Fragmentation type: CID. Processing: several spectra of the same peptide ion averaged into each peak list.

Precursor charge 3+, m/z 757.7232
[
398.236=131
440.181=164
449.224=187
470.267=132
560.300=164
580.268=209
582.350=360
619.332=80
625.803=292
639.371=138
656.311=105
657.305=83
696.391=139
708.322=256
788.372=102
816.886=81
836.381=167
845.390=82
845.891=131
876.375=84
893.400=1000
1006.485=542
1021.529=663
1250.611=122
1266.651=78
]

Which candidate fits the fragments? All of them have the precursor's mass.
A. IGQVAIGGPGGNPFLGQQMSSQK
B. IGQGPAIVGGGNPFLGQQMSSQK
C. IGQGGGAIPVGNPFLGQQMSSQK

Select A (IGQVAIGGPGGNPFLGQQMSSQK). Count of matched b and y ions: 16 for A, 9 for B and 9 for C.

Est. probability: 99%
Peaks accounted for: b4+ 398.236; y4+ 449.224; y5+ 580.268; b6+ 582.350; y11++ 625.803; b7+ 639.371; b8+ 696.391; y6+ 708.322; y15++ 788.372; y16++ 816.886; y7+ 836.381; y17++ 845.390; y17++ 13C 845.891; y8-NH3+ 876.375; y8+ 893.400; y9+ 1006.485; b12+ 1021.529; y11+ 1250.611